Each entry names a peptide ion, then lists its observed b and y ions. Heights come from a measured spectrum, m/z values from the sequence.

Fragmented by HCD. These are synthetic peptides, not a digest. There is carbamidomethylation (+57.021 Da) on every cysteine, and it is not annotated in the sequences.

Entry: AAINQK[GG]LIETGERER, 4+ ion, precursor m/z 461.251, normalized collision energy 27
143.081 1700 (b2+)
175.119 800 (y1+)
256.166 500 (b3+)
374.191 2300 (y6++)
438.712 6201 (y7++)
448.913 700 (y10+++)
491.599 1000 (y11+++)
495.254 10000 (y8++)
498.267 900 (b5+)
529.613 5098 (y12+++)
548.311 800 (b9++)
551.796 9902 (y9++)
567.308 4199 (y13+++)
590.987 1600 (y14+++)
672.865 3101 (y10++)
736.894 2100 (y11++)
740.405 600 (b6+)
793.916 4299 (y12++)

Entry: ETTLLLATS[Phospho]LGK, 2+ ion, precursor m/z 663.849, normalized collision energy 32
147.113 3301 (y1+)
204.134 1899 (y2+)
231.098 1801 (b2+)
317.218 2200 (y3+)
332.145 3601 (b3+)
445.229 2000 (b4+)
484.217 1600 (y4+)
558.313 6802 (b5+)
585.264 1300 (y5+)
656.302 6499 (y6+)
671.397 8101 (b6+)
769.386 10000 (y7+)
882.470 7500 (y8+)
995.554 1700 (y9+)
1096.601 1801 (y10+)

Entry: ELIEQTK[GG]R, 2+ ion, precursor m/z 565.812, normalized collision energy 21
175.119 2400 (y1+)
243.134 6001 (b2+)
356.218 2300 (b3+)
388.206 1400 (y5++)
417.257 1300 (y2+)
444.749 6699 (y6++)
485.261 800 (b4+)
501.291 1200 (y7++)
518.305 4199 (y3+)
613.319 600 (b5+)
646.363 4600 (y4+)
714.367 600 (b6+)
775.406 10000 (y5+)
888.490 3899 (y6+)

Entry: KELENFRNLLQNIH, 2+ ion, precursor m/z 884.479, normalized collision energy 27
156.077 8999 (y1+)
258.145 100 (b2+)
269.161 1801 (y2+)
371.229 300 (b3+)
383.204 1899 (y3+)
500.271 400 (b4+)
511.262 1000 (y4+)
572.809 200 (b9++)
624.346 700 (y5+)
629.351 300 (b10++)
634.847 100 (y10++)
693.380 1300 (b11++)
699.368 100 (y11++)
737.430 200 (y6+)
750.402 7598 (b12++)
755.910 2000 (y12++)
761.383 200 (b6+)
806.944 10000 (b13++)
820.431 1200 (y13++)
851.473 100 (y7+)
917.484 400 (b7+)
1007.574 300 (y8+)
1031.527 200 (b8+)
1144.611 600 (b9+)
1154.643 200 (y9+)
1257.695 1200 (b10+)
1268.686 400 (y10+)
1385.754 600 (b11+)
1499.797 300 (b12+)
1612.881 200 (b13+)

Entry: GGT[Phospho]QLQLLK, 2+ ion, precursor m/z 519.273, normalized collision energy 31
115.050 900 (b2+)
147.113 7402 (y1+)
260.197 4900 (y2+)
296.064 900 (b3+)
371.745 800 (y6++)
373.281 4299 (y3+)
424.123 300 (b4+)
501.340 4199 (y4+)
537.207 200 (b5+)
614.424 10000 (y5+)
665.265 100 (b6+)
742.482 4900 (y6+)
778.349 100 (b7+)

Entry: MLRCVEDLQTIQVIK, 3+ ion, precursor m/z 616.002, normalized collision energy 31
147.113 1700 (y1+)
201.120 900 (b3++)
245.132 600 (b2+)
260.197 1200 (y2+)
359.265 1200 (y3+)
395.191 500 (b6++)
401.233 300 (b3+)
452.704 2600 (b7++)
487.324 1801 (y4+)
509.246 800 (b8++)
561.264 600 (b4+)
573.276 200 (b9++)
600.408 2000 (y5+)
623.800 200 (b10++)
660.332 1000 (b5+)
701.456 6201 (y6+)
789.375 2000 (b6+)
801.438 200 (y13++)
829.514 3000 (y7+)
857.980 200 (y14++)
904.402 10000 (b7+)
942.598 300 (y8+)
1017.486 2600 (b8+)
1057.625 600 (y9+)
1145.544 700 (b9+)

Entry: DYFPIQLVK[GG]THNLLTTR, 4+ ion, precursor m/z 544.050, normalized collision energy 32
175.119 600 (y1+)
276.167 300 (y2+)
279.098 5601 (b2+)
377.214 1801 (y3+)
426.166 1400 (b3+)
427.746 800 (y7++)
432.918 200 (y10+++)
478.270 1000 (y8++)
490.298 2100 (y4+)
523.219 1000 (b4+)
550.993 600 (y13+++)
583.344 10000 (y14+++)
599.339 7002 (y9++)
603.382 1600 (y5+)
632.367 8999 (y15+++)
636.303 300 (b5+)
648.873 7700 (y10++)
705.415 9102 (y11++)
717.425 2900 (y6+)
764.361 400 (b6+)
769.444 6802 (y12++)
825.986 4299 (y13++)
854.484 2000 (y7+)
874.513 1000 (y14++)
955.532 3101 (y8+)
1197.670 800 (y9+)
1296.738 400 (y10+)
1409.822 200 (y11+)

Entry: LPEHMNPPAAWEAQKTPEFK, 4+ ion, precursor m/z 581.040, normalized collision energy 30
147.113 1500 (y1+)
211.144 500 (b2+)
294.181 4099 (y2+)
361.668 2800 (b6++)
410.195 1100 (b7++)
458.721 300 (b8++)
474.761 700 (y8++)
477.246 700 (b4+)
501.593 1400 (y13+++)
520.277 2800 (y4+)
529.758 300 (b10++)
533.944 5400 (y14+++)
539.282 800 (y9++)
608.286 900 (b5+)
621.324 1801 (y5+)
632.322 1801 (y10++)
661.324 1801 (y17+++)
667.841 2100 (y11++)
687.319 800 (b12++)
703.359 3999 (y12++)
722.329 6299 (b6+)
736.690 7798 (y19+++)
749.419 1600 (y6+)
751.886 10000 (y13++)
800.412 7998 (y14++)
819.382 700 (b7+)
857.433 600 (y15++)
877.478 800 (y7+)
922.954 800 (y16++)
948.515 1300 (y8+)
991.483 500 (y17++)
1058.509 500 (b10+)
1077.557 1000 (y9+)
1263.637 500 (y10+)

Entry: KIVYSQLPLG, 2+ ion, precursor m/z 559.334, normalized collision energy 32
189.123 900 (y2+)
242.186 200 (b2+)
286.176 10000 (y3+)
341.255 900 (b3+)
360.208 500 (b6++)
399.260 600 (y4+)
416.750 300 (b7++)
465.276 400 (b8++)
504.318 800 (b4+)
719.409 5200 (b6+)
832.493 9600 (b7+)

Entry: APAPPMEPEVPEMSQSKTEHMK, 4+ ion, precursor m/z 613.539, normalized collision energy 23
240.134 100 (b3+)
337.187 200 (b4+)
434.240 300 (b5+)
478.223 5801 (y12+++)
511.246 500 (y13+++)
565.280 900 (b6+)
586.611 3401 (y15+++)
603.784 300 (y10++)
668.305 400 (y11++)
694.323 2000 (b7+)
716.832 10000 (y12++)
738.008 200 (y19+++)
766.366 900 (y13++)
830.887 300 (y14++)
879.413 1400 (y15++)
920.418 3101 (b9+)
1019.487 1500 (b10+)

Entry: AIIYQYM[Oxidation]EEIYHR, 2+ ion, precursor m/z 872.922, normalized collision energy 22
175.119 2100 (y1+)
185.128 2800 (b2+)
298.213 4299 (b3+)
312.178 2800 (y2+)
461.276 1300 (b4+)
475.241 4299 (y3+)
578.758 300 (y8++)
588.325 1700 (y4+)
589.334 1600 (b5+)
642.788 1500 (y9++)
717.368 1200 (y5+)
724.319 10000 (y10++)
752.398 1200 (b6+)
780.861 8701 (y11++)
837.403 400 (y12++)
846.410 1500 (y6+)
899.433 700 (b7+)
993.446 2300 (y7+)
1028.476 500 (b8+)
1156.509 4299 (y8+)
1157.518 2600 (b9+)
1270.602 1300 (b10+)
1284.568 2800 (y9+)
1433.666 400 (b11+)
1447.631 2800 (y10+)
1560.715 600 (y11+)
1570.725 900 (b12+)

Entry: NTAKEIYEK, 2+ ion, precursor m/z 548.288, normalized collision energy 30
147.113 8701 (y1+)
216.098 6401 (b2+)
276.155 2900 (y2+)
287.135 1000 (b3+)
329.182 400 (b6++)
405.224 1300 (y6++)
439.219 2900 (y3+)
440.742 2400 (y7++)
491.266 5400 (y8++)
544.273 1801 (b5+)
552.303 2200 (y4+)
657.357 2800 (b6+)
681.345 5898 (y5+)
809.440 5801 (y6+)
820.420 1600 (b7+)
880.477 10000 (y7+)
949.463 1899 (b8+)
981.525 1000 (y8+)